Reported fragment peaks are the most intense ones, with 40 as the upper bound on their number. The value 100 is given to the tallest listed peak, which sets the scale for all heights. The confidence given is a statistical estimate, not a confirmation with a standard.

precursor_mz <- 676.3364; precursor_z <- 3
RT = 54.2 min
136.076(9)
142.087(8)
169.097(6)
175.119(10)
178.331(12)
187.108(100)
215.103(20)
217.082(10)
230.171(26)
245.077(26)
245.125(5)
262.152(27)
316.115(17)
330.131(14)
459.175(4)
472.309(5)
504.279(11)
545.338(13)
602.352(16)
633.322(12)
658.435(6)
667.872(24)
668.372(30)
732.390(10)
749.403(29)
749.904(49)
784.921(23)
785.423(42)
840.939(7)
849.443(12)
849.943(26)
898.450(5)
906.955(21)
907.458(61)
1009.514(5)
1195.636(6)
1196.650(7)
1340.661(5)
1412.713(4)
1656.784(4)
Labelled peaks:
y1 +R	175.119
y2 +S	262.152
y4 +LE	504.279
y5 +E	633.322
y6 +V	732.390
y8^2 +NK[TMT6plex]	602.352
y9^2 +M	667.872
y10^2 +Y	749.403
y11^2 +A	784.921
y12^2 +E	849.443
y13^2 +D	906.955
b2 +DV	215.103
b3 +D	330.131
b4 +E	459.175
y2-NH3	245.125
y13-NH3^2	898.450
a2	187.108
int ES	217.082
int DE	245.077
int DEA	316.115
int NK[TMT6plex]	472.309
immonium Y	136.076
whole tag	230.171
y9^2 M+1	668.372
y10^2 M+1	749.904
y11^2 M+1	785.423
Candidates, best first: {"DVDEAYMNK[TMT6plex]VELESR": "confident"}
PTMs: a TMT 6/10/11-plex tag on K9 | Mass error: -0.3 ppm | Explained intensity: 76% | Bonds covered: 11 of 14 | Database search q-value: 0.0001 | Organism: Homo sapiens | Stretches of unproven order: D1-V2, N8-K9, L12-E13

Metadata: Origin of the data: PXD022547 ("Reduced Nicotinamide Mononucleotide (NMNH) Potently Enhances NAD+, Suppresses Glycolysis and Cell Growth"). Species sampled: Homo sapiens. Experimental condition: material: cultured cells. For digestion, trypsin was used. Fragment spectra were generated by HCD and measured on Orbitrap Fusion Lumos.